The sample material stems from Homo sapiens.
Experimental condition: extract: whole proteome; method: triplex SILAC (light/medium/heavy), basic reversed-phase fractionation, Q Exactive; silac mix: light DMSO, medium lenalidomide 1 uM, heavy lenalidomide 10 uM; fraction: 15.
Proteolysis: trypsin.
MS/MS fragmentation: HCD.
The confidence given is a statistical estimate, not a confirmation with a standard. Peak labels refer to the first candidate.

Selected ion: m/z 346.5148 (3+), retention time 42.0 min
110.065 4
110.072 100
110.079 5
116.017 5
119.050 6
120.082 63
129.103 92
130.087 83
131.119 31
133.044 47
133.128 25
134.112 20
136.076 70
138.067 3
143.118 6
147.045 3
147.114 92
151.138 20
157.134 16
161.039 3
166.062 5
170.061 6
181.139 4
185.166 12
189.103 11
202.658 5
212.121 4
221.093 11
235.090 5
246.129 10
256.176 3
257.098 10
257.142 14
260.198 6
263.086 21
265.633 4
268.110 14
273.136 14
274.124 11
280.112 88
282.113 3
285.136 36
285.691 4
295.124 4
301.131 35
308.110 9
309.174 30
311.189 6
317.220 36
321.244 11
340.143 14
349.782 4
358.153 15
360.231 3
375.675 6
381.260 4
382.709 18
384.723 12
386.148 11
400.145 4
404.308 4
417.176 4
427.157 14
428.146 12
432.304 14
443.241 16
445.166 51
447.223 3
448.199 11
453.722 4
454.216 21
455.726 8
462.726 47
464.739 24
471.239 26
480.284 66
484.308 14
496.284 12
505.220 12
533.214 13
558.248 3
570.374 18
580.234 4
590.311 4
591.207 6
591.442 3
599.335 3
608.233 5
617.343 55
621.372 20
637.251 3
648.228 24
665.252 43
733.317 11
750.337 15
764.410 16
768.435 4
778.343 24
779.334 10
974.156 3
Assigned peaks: 147.11 (y1) | 260.20 (y2) | 317.22 (y3) | 480.28 (y4) | 617.34 (y5) | 309.17 (y5++) | 764.41 (y6) | 382.71 (y6++) | 462.73 (y7++) | 274.12 (b2) | 558.25 (b4) | 778.34 (b6) | 129.10 (y1-H2O) | 130.09 (y1-NH3) | 454.22 (y7-NH3++) | 246.13 (a2) | 221.09 (internal YG) | 257.14 (internal FH-CO) | 273.14 (internal HY-CO) | 280.11 (internal C(cam)F-CO) | 285.14 (internal FH) | 301.13 (internal HY) | 308.11 (internal C(cam)F) | 358.15 (internal HYG) | 445.17 (internal C(cam)FH) | 448.20 (internal FHY) | 471.24 (internal HYGI) | 505.22 (internal FHYG) | 608.23 (internal C(cam)FHY) | 110.07 (imm H) | 120.08 (imm F) | 133.04 (imm C(cam)) | 136.08 (imm Y)
Potential peptides:
1. LC(cam)FHYGIK 99%
PTMs: carbamidomethylation on C2
Formula: C49H72N12O11S
Share of listed intensity explained: 65%
Bonds covered: 7 of 7
Protein: Ubiquitin-like modifier-activating enzyme 7 (UBA7, P41226)
Measured neutral mass: 1036.523 Da
Order not shown by the fragments: none